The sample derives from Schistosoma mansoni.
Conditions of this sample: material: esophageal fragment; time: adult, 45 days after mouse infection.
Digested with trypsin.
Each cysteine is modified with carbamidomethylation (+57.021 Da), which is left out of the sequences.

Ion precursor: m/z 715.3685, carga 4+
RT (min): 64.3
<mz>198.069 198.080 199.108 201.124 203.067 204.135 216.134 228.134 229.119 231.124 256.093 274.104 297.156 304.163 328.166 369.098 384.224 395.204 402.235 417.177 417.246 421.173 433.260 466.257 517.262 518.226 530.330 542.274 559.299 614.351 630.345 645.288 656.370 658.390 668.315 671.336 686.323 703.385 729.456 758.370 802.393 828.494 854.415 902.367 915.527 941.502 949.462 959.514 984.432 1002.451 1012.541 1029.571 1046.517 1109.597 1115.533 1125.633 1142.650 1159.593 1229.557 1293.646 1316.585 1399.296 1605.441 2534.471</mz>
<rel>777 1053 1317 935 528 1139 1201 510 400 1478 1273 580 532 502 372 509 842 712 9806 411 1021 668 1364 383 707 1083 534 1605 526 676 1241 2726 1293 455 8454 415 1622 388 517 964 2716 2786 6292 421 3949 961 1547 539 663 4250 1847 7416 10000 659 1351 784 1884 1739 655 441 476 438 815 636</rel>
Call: DSAFKHPAPTFGDLSKLPFGDLDPTGK (fairly confident, 90%)
Theoretical neutral mass: 2857.4287 Da
Error: +5.7 ppm
Fragment ions: 204.135 (y2), 402.235 (y4), 517.262 (y5), 630.345 (y6), 802.393 (y8), 949.462 (y9), 1046.517 (y10), 1159.593 (y11), 203.067 (b2), 274.104 (b3), 421.173 (b4), 686.323 (b6), 854.415 (b8), 384.224 (y4-H2O), 256.093 (b3-H2O), 668.315 (b6-H2O), 199.108 (int. PT), 201.124 (int. LS), 216.134 (int. SK), 229.119 (int. DL), 417.177 (int. PFGD), 518.226 (int. PTFGD), 645.288 (int. PFGDLD)